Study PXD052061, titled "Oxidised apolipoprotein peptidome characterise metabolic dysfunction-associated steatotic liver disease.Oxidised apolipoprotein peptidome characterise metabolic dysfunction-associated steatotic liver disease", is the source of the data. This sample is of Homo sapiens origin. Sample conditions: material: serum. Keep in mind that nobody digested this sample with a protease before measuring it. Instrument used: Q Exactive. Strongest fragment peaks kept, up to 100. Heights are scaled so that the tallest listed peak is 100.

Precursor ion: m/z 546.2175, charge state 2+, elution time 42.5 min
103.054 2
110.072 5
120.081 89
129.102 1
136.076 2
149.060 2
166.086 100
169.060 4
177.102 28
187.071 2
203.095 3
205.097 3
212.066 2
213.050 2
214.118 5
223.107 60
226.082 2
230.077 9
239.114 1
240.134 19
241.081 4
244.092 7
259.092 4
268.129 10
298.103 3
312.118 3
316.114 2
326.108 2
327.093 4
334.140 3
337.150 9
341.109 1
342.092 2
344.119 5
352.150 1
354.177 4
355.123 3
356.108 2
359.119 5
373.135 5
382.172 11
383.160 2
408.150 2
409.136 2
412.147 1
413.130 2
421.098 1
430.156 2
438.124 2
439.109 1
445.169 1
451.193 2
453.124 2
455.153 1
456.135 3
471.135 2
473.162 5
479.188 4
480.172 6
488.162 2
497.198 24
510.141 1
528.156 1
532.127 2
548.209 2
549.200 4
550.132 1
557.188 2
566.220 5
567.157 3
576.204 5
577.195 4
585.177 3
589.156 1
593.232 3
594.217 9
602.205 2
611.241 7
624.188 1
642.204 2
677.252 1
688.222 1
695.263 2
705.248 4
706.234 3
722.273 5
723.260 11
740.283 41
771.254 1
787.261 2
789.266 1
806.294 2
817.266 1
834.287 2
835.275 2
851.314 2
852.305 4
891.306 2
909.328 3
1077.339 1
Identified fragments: y1 166.086 | y2 223.107 | y3 352.150 | b2 169.060 | b3 268.129 | b4 382.172 | b5 497.198 | b6 611.241 | b7 740.283 | y2-H2O 205.097 | y3-H2O 334.140 | y7-H2O 806.294 | b5-H2O 479.188 | b5-NH3 480.172 | b6-H2O 593.232 | b6-NH3 594.217 | b7-H2O 722.273 | b7-NH3 723.260 | b8-H2O 851.314 | b8-NH3 852.305 | b9-NH3 909.328 | a3 240.134 | a4 354.177 | internal EG 187.071 | internal VN 214.118 | internal NE-H2O 226.082 | internal ND 230.077 | internal EE-H2O 241.081 | internal NE 244.092 | internal EE 259.092 | internal EEG-H2O 298.103 | internal EEG 316.114 | internal DNE-H2O 341.109 | internal NDN 344.119 | internal NEE-H2O 355.123 | internal DNE 359.119 | internal NEE 373.135 | internal NEEG 430.156 | internal NDNE 473.162 | internal DNEE 488.162 | Imm-F 120.081
Match: [Gln->pyro-Glu]-QGVNDNEEGF (confidence 99%)
Molecular formula: C45H62N12O20
Mass error: +0.1 ppm
Intensity explained: 75%
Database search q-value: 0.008
Source protein: Fibrinogen beta chain (FGB, P02675)
Residues: 31-40
Species: Homo sapiens
Order not shown by the fragments: Q1-G2